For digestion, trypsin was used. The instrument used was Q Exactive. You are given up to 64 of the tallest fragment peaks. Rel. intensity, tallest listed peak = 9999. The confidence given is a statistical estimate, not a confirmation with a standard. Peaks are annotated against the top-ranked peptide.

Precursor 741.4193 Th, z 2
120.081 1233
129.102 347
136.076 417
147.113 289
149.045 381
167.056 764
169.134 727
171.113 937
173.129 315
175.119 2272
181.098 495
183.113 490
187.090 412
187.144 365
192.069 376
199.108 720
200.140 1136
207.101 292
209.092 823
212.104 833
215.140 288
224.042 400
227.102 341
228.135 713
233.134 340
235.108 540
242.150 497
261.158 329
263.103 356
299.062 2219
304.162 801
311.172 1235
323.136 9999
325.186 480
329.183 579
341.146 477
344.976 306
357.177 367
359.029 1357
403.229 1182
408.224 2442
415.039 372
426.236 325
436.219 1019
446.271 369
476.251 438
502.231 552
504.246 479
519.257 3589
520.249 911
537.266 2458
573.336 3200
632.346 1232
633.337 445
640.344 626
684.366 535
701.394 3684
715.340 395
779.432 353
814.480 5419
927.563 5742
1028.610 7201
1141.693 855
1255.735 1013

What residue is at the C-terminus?
R, arginine.

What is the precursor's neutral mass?
1480.824 Da, found by subtracting 1.00728 from the m/z and multiplying the difference by 2.

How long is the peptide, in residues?
13 residues.

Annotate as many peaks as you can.
175.119 → y1 +R
304.162 → y2 +E
403.229 → y3 +V
573.336 → y5 +GI
701.394 → y6 +Q
814.480 → y7 +L
927.563 → y8 +L
1028.610 → y9 +T
1141.693 → y10 +L
1255.735 → y11 +N
227.102 → b2 +EP
341.146 → b3 +N
684.366 → y6-NH3
209.092 → b2-H2O
323.136 → b3-H2O
436.219 → b4-H2O
537.266 → b5-H2O
199.108 → a2
171.113 → GI internal
187.144 → LT-CO internal
200.140 → NL-CO internal
212.104 → PN internal
215.140 → LT internal
228.135 → NL internal
242.150 → LQ internal
311.172 → NLT-H2O internal
325.186 → PNL internal
329.183 → NLT internal
426.236 → PNLT internal

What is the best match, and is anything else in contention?
EPNLTLLQGIVER 99%

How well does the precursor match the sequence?
Theoretical m/z 741.4197; mass error -0.6 ppm.